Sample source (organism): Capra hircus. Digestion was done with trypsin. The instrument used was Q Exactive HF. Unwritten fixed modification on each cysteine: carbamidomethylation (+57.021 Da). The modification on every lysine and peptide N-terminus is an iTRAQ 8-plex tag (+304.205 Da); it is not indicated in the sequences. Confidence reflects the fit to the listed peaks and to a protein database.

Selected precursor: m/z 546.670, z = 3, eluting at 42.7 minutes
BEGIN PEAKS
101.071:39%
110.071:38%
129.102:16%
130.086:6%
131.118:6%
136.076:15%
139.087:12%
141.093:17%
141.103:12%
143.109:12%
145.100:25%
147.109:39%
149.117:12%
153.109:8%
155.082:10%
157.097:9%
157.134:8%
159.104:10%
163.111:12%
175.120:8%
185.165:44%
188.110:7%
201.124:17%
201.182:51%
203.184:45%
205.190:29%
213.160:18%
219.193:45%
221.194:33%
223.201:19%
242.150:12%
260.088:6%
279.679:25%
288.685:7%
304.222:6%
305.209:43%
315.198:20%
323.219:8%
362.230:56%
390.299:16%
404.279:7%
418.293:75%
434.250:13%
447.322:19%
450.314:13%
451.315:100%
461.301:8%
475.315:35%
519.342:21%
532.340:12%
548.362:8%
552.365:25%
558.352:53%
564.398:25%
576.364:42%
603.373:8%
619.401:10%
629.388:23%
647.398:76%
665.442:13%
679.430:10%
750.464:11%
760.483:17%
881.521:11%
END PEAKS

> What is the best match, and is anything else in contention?
GITALQADIK 99%

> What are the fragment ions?
- 101.071: imm Q
- 305.209: intact tag
- 362.230: b1
- 447.322: a2
- 451.315: y1
- 475.315: b2
- 548.362: a3
- 558.352: b3-H2O
- 564.398: y2
- 576.364: b3
- 619.401: a4
- 629.388: b4-H2O
- 647.398: b4
- 679.430: y3
- 750.464: y4
- 760.483: b5

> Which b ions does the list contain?
b1, b2, b3, b4 and b5.

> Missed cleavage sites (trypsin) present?
Zero.